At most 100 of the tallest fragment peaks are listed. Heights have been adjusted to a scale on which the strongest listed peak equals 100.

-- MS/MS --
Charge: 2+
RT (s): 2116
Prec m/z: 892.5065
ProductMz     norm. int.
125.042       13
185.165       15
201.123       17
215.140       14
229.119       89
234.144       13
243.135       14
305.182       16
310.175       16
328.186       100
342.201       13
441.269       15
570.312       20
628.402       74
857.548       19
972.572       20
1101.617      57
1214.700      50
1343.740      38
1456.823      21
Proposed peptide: EVVIEIEDTKPLLASK [99%]
Mods: none; Molecular formula: C80H138N18O27; Calculated mass: 1782.9979 Da; Error: +0.3 ppm; Matched intensity: 96%; Cleavages seen: 10 of 15; From protein: Myoferlin (Myof, Q69ZN7); Taxon: Mus musculus; Neutral mass: 1782.998 Da
Fragment matches: y2 at 234.144, y3 at 305.182, y6 at 628.402, y8 at 857.548, y9 at 972.572, y10 at 1101.617, y11 at 1214.700, y12 at 1343.740, y13 at 1456.823, b2 at 229.119, b3 at 328.186, b4 at 441.269, b5 at 570.312, b3-H2O at 310.175, a2 at 201.123, internal-IE-CO at 215.140, internal-IE at 243.135, internal-VIE at 342.201

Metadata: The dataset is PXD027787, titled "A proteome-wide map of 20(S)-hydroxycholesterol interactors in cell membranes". Sample source (organism): Mus musculus. Biotinylated probe pulldowns from NIH3T3 cell lysates; on-bead reduction, alkylation and trypsin digestion; C18 stage-tip desalting; TMT6/TMT10 labelling or label-free; Orbitrap Eclipse with real-time search and Q Exactive HF. Conditions of this sample: strain: NIH3T3; material: cell lysate; extract: biotinylated 20(S)-hydroxycholesterol probe pulldown. The proteins had been digested by trypsin. Fragmentation used: HCD.